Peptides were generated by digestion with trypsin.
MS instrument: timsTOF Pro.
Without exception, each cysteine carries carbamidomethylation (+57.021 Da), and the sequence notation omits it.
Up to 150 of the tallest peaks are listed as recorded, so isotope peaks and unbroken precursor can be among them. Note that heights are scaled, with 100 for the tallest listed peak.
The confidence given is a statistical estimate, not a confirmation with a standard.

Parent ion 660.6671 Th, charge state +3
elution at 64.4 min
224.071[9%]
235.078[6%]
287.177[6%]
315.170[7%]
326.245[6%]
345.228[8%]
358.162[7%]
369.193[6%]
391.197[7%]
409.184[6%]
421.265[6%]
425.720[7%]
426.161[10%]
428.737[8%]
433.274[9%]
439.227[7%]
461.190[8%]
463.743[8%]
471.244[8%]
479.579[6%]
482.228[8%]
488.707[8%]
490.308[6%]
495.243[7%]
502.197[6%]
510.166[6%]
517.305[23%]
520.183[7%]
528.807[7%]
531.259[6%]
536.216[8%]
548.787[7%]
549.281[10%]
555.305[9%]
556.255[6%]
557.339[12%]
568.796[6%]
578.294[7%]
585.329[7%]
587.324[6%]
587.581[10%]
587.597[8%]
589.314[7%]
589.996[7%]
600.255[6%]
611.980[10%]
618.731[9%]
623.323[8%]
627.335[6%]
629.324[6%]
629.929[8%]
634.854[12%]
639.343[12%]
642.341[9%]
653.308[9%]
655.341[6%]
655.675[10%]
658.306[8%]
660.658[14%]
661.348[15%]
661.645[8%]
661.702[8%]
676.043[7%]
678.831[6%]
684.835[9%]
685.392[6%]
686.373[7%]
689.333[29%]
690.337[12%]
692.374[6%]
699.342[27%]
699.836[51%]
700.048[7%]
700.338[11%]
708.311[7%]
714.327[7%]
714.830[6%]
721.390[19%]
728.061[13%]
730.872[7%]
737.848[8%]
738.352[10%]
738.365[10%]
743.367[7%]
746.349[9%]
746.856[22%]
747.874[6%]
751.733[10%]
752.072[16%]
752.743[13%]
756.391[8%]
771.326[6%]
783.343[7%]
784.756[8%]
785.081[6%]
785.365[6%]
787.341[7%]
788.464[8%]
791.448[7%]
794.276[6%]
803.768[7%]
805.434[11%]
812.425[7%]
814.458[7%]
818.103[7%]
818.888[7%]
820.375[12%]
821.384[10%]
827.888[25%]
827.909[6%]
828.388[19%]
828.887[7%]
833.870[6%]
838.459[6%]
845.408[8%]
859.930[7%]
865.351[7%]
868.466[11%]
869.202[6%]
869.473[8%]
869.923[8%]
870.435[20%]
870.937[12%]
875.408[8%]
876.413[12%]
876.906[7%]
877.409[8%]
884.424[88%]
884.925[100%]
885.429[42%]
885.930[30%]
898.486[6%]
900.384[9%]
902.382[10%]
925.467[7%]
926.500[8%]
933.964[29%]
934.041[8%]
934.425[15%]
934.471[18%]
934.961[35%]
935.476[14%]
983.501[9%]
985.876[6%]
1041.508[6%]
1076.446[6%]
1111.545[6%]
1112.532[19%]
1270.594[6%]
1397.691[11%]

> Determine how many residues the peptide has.
A total of 16 residues.

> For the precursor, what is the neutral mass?
Applying (m/z − 1.00728) × 3 yields 1978.979 Da.

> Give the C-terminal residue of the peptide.
That is arginine (R).

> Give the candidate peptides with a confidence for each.
IVLYNHEQDFGFTLQR
Est. probability: 99%
Other contenders: none in contention

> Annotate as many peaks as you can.
326.25: b3 | 391.20: internal LYN | 517.31: y4 | 585.33: b5-H2O | 689.33: y11^2+ | 721.39: y6 | 737.85: y12-NH3^2+ | 738.35: y12-NH3^2+ isotope | 746.35: y12^2+ | 818.89: y13-H2O^2+ | 827.89: y13^2+ | 828.39: y13^2+ isotope | 828.89: y13^2+ 2nd isotope | 868.47: y7 | 869.47: y7 isotope | 875.41: y14-H2O^2+ | 884.42: y14^2+ | 884.93: y14^2+ isotope | 885.43: y14^2+ 2nd isotope | 885.93: y14^2+ 3rd isotope | 933.96: y15^2+ | 934.47: y15^2+ isotope | 983.50: y8 | 1111.55: y9 | 1112.53: b9

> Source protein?
PDZ domain-containing protein (EDS130_LOCUS13098, A0A814EEW8, Adineta ricciae), residues 1306 to 1321; number of other genes with the same peptide: 7.

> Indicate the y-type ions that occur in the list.
y4, y6, y7, y8, y9, y11, y12, y13, y14 and y15.

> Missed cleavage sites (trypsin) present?
No.

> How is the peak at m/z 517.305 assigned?
The peak at m/z 517.305 is the ion y4, which here means the last 4 residues (TLQR), charge 1+.